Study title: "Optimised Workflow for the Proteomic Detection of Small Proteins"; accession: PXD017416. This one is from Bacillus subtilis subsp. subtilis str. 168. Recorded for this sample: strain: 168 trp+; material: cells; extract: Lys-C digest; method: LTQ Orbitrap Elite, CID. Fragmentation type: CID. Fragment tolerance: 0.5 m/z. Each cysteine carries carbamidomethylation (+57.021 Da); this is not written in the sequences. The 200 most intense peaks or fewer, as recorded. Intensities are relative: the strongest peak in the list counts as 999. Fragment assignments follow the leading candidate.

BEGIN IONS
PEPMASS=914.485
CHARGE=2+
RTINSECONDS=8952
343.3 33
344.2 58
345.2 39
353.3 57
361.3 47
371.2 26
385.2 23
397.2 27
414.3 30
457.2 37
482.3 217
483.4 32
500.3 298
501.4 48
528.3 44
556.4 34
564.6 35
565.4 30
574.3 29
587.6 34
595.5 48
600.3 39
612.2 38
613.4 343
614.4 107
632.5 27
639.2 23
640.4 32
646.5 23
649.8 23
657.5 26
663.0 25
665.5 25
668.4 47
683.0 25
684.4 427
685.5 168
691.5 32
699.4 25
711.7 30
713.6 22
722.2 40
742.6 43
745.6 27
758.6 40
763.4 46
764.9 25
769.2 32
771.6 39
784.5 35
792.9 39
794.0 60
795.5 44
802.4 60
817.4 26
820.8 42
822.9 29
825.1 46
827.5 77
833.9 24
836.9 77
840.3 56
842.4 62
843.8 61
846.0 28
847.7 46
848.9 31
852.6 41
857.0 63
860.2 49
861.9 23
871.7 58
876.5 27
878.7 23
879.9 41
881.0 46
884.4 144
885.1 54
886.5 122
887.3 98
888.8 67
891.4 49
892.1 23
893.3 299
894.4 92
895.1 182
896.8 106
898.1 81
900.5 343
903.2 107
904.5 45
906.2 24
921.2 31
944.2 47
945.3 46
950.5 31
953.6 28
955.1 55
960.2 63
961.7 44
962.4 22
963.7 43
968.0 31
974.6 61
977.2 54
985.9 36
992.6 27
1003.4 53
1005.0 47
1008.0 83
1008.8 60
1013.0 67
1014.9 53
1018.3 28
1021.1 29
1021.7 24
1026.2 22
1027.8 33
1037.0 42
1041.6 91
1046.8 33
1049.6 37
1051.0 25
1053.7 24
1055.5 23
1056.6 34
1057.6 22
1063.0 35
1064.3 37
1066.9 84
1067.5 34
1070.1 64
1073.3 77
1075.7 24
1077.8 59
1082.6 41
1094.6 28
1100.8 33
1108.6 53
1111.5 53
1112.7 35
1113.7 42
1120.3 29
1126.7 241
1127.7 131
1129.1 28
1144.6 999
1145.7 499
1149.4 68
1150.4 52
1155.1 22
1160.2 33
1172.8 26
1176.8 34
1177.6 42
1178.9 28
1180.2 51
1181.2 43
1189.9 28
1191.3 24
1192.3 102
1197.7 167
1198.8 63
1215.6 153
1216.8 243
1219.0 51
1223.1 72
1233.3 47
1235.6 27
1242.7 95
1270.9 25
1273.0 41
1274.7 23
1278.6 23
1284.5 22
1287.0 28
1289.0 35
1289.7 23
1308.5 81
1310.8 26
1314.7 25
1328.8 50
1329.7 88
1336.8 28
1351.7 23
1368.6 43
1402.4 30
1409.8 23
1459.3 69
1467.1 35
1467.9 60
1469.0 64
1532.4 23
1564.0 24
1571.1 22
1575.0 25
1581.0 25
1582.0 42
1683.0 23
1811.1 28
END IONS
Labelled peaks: y3 +LTK = 361.3 | y10 = 1144.6 | y11 +A = 1215.6 | b3 +[Carbamyl]-IIT = 371.2 | b4 +E = 500.3 | b5 +L = 613.4 | b6 +A = 684.4 | b12 = 1368.6 | y3-NH3 = 344.2 | y5-NH3 = 556.4 | y8-H2O = 900.5 | b3-H2O = 353.3 | b4-H2O = 482.3 | b7-H2O = 763.4 | b4-H2O+i = 483.4 | b4+i = 501.4 | b5+i = 614.4 | b6+i = 685.5 | y10+i = 1145.7
Putative peptide: [Carbamyl]-IITELAPEDDDLVLTK
Reliability: 40%